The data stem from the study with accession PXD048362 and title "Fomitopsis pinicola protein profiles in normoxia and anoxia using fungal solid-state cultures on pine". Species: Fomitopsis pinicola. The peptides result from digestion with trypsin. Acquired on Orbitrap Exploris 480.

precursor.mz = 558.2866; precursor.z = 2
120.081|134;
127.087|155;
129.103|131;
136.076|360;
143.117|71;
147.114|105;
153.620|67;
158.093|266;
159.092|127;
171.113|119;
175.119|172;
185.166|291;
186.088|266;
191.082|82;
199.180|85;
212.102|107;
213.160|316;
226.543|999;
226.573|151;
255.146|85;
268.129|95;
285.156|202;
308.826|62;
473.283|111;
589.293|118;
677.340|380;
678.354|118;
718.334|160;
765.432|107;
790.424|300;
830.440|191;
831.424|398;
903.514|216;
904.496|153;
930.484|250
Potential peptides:
1. NAVIEMWPR 99%
Mass error: -0.6 ppm; Share of listed intensity explained: 31%; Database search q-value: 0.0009; Protein: Kynureninase (BNA5, S8EM43); Measured neutral mass: 1114.559 Da; Residues whose order the peaks leave open: N1-A2, M6-P8
Explained peaks: 831.42 -> y6, 186.09 -> b2, 158.09 -> a2, 930.48 -> y7, 285.16 -> b3, 175.12 -> y1, 718.33 -> y5, 159.09 -> immonium W, 589.29 -> y4, 268.13 -> b3-NH3, 255.15 -> y2-NH3